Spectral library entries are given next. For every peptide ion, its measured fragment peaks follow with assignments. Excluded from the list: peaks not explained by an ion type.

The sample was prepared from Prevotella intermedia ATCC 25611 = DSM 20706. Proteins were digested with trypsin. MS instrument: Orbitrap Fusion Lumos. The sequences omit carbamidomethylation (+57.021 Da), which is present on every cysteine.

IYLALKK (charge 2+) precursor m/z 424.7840
m/z=84.080; i=221; id=Imm-K-NH3
m/z=86.096; i=999; id=Imm-L/I
m/z=129.102; i=690; id=y1-H2O
m/z=130.086; i=96; id=y1-NH3
m/z=136.075; i=571; id=Imm-Y
m/z=147.113; i=136; id=y1
m/z=185.128; i=82; id=int(LA)
m/z=242.186; i=178; id=int(LK)
m/z=249.160; i=650; id=a2
m/z=275.208; i=236; id=y2
m/z=277.155; i=226; id=b2
m/z=298.213; i=46; id=int(LAL)
m/z=348.192; i=193; id=int(YLA)
m/z=388.292; i=100; id=y3
m/z=459.329; i=220; id=y4
m/z=461.276; i=50; id=b4
m/z=572.414; i=506; id=y5
m/z=735.477; i=277; id=y6
Est. probability: 99%

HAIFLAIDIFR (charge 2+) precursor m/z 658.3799
m/z=110.071; i=462; id=Imm-H
m/z=120.081; i=115; id=Imm-F
m/z=175.119; i=108; id=y1
m/z=181.108; i=330; id=a2
m/z=209.103; i=999; id=b2
m/z=304.177; i=374; id=b3-H2O
m/z=322.188; i=328; id=b3
m/z=413.241; i=67; id=int(LAID)
m/z=435.271; i=282; id=y3
m/z=441.261; i=50; id=a4
m/z=469.256; i=158; id=b4
m/z=582.340; i=62; id=b5
m/z=649.375; i=81; id=precursor-H2O++
m/z=663.380; i=88; id=y5
m/z=734.419; i=211; id=y6
m/z=847.504; i=251; id=y7
m/z=994.573; i=675; id=b9
m/z=1107.656; i=887; id=y9
m/z=1178.694; i=513; id=y10
Est. probability: 99%